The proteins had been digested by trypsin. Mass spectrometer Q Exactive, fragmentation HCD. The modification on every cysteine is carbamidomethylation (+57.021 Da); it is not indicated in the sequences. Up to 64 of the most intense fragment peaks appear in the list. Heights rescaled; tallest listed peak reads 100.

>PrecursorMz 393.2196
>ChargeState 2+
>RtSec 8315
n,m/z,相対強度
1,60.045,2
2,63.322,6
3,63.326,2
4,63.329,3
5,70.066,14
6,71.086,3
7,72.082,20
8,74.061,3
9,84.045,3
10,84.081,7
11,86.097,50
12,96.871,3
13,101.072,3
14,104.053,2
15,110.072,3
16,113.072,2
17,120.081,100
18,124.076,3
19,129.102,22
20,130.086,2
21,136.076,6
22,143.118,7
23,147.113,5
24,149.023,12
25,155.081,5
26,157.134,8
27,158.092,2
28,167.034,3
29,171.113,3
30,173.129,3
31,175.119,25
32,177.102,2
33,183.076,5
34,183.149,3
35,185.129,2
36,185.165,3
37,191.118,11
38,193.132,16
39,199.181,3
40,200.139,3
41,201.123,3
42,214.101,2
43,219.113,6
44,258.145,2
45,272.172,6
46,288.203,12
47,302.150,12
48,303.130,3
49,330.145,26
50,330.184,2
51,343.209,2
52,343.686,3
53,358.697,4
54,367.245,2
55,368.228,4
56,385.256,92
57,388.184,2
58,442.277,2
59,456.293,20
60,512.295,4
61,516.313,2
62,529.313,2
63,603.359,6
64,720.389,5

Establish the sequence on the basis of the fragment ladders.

The uncharged mass of the precursor at m/z 393.2196 (2+) is 784.425 Da.

y series (read from the C-terminus; start 19.018, water plus a proton):
y1 175.119: +156.101 = R
y2 288.203: +113.084 = L/I
y3 385.256: +97.053 = P
y4 456.293: +71.037 = A
y5 603.359: +147.066 = F
Taking the last y ion from MH+ leaves 182.07 = a gap of unknown composition

Take a proton (1.007) as the start and read the b series from the N-terminus:
b? 183.076: +182.069 = a gap of unknown composition
b? 330.145: +147.069 = F

So far the sequence reads <182.069>FAPLR, with masses in place of the unread parts. Any L could be I.

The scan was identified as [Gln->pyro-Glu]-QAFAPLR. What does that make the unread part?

182.069 = [Gln->pyro-Glu]-QA (calculated 182.069)
Peptide mass: 784.423 Da (calculated).

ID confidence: 99%
Fragment assignments: 175.119 = y1+ +R | 288.203 = y2+ +L | 385.256 = y3+ +P | 456.293 = y4+ +A | 603.359 = y5+ +F | 183.076 = b2+ +[Gln->pyro-Glu]-QA | 330.145 = b3+ +F | 158.092 = y1-NH3+ | 367.245 = y3-H2O+ | 368.228 = y3-NH3+ | 84.045 = a1+ | 155.081 = a2+ | 302.150 = a3+ | 191.118 = int AF-CO | 219.113 = int AF | 70.066 = imm P | 86.097 = imm L/I | 101.072 = imm Q | 120.081 = imm F